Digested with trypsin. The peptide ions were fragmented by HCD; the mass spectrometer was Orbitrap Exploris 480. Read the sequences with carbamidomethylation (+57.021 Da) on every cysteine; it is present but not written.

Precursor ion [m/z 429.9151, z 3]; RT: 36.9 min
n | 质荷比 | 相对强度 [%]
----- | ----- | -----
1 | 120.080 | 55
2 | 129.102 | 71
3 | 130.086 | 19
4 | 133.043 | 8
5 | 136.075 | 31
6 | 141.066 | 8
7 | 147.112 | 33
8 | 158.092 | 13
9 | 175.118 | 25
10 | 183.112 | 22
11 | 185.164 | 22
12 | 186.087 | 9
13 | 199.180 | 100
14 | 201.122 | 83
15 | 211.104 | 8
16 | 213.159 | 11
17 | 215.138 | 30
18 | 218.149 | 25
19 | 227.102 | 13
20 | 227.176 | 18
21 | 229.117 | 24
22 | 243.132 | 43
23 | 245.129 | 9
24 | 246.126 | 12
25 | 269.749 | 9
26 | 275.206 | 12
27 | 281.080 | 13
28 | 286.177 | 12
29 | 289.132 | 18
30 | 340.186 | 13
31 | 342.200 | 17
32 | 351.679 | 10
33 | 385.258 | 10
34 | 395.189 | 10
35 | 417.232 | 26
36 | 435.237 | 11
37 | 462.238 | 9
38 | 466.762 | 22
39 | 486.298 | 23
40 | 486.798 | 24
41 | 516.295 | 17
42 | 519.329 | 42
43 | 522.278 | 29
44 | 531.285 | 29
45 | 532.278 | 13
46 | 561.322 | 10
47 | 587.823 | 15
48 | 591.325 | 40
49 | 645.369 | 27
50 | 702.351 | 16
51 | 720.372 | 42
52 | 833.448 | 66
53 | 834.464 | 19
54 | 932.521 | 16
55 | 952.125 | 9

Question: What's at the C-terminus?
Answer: The residue is lysine (K).

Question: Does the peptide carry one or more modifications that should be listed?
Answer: The answer is no.

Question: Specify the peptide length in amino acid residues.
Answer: Residues: 11.

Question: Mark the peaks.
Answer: 129.102 y1-H2O | 130.086 y1-NH3 | 133.043 imm(C(cam)) | 147.112 y1 | 199.180 a2 | 227.176 b2 | 275.206 y2 | 342.200 int IEV | 351.679 y6-H2O^2+ | 417.232 y7^2+ | 435.237 y3 | 466.762 y8^2+ | 516.295 y4-H2O | 522.278 y9-H2O^2+ | 531.285 y9^2+ | 587.823 y10^2+ | 591.325 y5 | 702.351 y6-H2O | 720.372 y6 | 833.448 y7 | 932.521 y8

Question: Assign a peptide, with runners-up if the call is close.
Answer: LIEVLEGVCKK 99%

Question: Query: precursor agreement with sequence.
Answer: A theoretical m/z of 429.9162 puts the error at -2.6 ppm.

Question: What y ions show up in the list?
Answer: y1, y2, y3, y5, y6, y7, y8, y9 and y10.